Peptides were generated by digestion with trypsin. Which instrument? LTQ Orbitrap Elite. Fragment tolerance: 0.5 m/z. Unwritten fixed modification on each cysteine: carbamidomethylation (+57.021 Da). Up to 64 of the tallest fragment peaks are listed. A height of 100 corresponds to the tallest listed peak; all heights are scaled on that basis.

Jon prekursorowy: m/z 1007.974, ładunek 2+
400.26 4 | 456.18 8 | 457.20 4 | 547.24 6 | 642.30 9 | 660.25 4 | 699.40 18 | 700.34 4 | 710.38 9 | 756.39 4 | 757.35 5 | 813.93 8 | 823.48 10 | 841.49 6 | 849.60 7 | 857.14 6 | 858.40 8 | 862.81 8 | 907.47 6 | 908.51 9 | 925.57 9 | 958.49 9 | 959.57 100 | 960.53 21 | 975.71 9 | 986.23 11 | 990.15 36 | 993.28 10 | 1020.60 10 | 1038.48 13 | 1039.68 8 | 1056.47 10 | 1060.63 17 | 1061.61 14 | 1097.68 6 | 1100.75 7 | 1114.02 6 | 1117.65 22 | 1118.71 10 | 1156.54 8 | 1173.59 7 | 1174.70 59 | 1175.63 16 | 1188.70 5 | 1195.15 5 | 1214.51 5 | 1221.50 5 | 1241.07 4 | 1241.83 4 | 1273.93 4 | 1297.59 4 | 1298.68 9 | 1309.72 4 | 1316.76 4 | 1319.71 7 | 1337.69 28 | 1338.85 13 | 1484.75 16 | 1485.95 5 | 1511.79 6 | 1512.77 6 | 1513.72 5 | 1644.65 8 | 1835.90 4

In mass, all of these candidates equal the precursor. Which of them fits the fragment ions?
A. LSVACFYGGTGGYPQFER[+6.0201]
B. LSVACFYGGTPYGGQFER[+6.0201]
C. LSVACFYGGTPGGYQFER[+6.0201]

LSVACFYGGTPYGGQFER[+6.0201], labeled B.

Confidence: 99%
What each peak is:
642.30 y5
699.40 y6
700.34 y6 M+1
813.93 y14-H2O++
823.48 b7-H2O
841.49 b7
849.60 y15-H2O++
858.40 y15++
959.57 y8
960.53 y8 M+1
1038.48 b10-H2O
1039.68 b10-H2O M+1
1056.47 b10
1060.63 y9
1061.61 y9 M+1
1117.65 y10
1118.71 y10 M+1
1156.54 y11-H2O
1174.70 y11
1175.63 y11 M+1
1298.68 b12-H2O
1316.76 b12
1319.71 y12-H2O
1337.69 y12
1338.85 y12 M+1
1484.75 y13
1485.95 y13 M+1
1644.65 y14